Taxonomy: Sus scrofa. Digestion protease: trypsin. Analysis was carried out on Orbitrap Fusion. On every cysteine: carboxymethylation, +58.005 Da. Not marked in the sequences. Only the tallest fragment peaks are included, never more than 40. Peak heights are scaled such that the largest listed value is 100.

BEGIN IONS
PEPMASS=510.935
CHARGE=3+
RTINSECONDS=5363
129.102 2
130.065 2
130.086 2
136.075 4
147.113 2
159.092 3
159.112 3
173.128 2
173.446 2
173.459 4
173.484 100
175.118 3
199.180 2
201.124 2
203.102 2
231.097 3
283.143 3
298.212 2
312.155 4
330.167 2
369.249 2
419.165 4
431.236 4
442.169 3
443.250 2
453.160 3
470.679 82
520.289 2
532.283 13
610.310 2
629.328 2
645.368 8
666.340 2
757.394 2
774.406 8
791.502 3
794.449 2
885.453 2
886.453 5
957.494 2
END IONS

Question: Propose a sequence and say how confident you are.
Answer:
1. VTEIWQELTQQR, probability 99%

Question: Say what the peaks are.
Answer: 175.118 y1, 431.236 y3, 532.283 y4, 645.368 y5, 774.406 y6, 201.124 b2, 330.167 b3, 443.250 b4, 629.328 b5, 757.394 b6, 885.453 y7-NH3, 312.155 b3-H2O, 173.128 a2, 159.092 immonium W

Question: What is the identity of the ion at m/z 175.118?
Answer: m/z 175.118 is y1: the last residue (R), charge 1+.

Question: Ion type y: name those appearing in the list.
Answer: y1, y3, y4, y5 and y6.

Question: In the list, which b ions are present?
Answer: b2, b3, b4, b5 and b6.

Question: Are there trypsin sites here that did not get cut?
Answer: No missed sites.